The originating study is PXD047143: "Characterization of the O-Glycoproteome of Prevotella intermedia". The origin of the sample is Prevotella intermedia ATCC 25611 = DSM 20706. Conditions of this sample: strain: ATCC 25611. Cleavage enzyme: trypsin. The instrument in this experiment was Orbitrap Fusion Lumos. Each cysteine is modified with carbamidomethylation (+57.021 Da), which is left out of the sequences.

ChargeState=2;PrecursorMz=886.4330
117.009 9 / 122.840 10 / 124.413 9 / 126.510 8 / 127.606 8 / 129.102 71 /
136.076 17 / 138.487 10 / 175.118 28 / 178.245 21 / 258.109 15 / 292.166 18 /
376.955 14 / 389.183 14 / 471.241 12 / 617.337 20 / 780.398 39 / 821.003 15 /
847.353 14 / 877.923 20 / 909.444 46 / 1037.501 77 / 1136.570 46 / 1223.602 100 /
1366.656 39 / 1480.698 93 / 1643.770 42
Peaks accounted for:
mz,ion
175.118,y1 +R
617.337,y5
780.398,y6 +Y
909.444,y7 +E
1037.501,y8 +Q
1136.570,y9 +V
1223.602,y10 +S
1366.656,y11 +E[+14.0157]
1480.698,y12 +N
1643.770,y13 +Y
292.166,b2 +KY
389.183,b3-NH3
877.923,parent-NH3²⁺
258.109,int. NE[+14.0157]
136.076,imm. Y
Candidates:
* KYNE[+14.0157]SVQEYNQTVR: 90%
PTMs: methylation on E4; Elemental formula: C76H118N22O27; Intensity explained: 75%; Backbone bonds with an ion: 10 of 13